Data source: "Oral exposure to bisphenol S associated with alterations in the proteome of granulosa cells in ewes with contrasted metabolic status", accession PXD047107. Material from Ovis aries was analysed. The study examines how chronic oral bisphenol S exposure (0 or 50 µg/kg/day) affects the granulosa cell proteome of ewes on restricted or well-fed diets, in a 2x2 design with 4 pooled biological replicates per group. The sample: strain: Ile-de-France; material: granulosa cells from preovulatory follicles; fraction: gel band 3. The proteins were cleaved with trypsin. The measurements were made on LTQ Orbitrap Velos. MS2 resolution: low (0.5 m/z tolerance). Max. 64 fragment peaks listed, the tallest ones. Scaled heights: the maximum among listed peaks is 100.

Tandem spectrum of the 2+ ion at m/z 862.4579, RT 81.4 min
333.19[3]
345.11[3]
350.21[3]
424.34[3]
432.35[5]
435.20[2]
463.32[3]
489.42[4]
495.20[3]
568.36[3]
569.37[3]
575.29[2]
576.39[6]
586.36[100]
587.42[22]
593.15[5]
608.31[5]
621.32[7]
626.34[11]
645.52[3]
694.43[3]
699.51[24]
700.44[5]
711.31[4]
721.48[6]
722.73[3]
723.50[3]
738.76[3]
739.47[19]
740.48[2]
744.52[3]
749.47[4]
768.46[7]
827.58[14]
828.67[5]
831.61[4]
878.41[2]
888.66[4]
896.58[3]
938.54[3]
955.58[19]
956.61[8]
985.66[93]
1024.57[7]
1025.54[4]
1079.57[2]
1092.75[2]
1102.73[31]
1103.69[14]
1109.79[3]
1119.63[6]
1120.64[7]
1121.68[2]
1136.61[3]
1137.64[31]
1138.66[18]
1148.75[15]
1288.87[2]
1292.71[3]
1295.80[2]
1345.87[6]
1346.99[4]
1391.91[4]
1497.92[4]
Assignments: 333.19: y2 +WK | 432.35: y3 +V | 645.52: y5 +NV | 744.52: y6 +V | 831.61: y7 +S | 888.66: y8 +G | 985.66: y9 +P | 1148.75: y10 +Y | 1295.80: y11 +F | 1497.92: y13 +SD | 749.47: y13^2 | 576.39: b5 | 739.47: b6 +Y | 1079.57: b10 | 1292.71: b12 +NV | 1391.91: b13 +V | 721.48: b6-H2O | 740.48: b6 13C
Leading candidate: LISDFYPGSVNVVWK 0.99
Formula: C83H122N18O22 | Calculated mass: 1722.8981 Da | Matched intensity: 30% | Cleavages seen: 10 of 14 | Protein: Ig-like domain-containing protein (JEQ12_007521, A0A836CU14) | Neutral mass: 1722.901 Da | Cleavage: one end was not made by the enzyme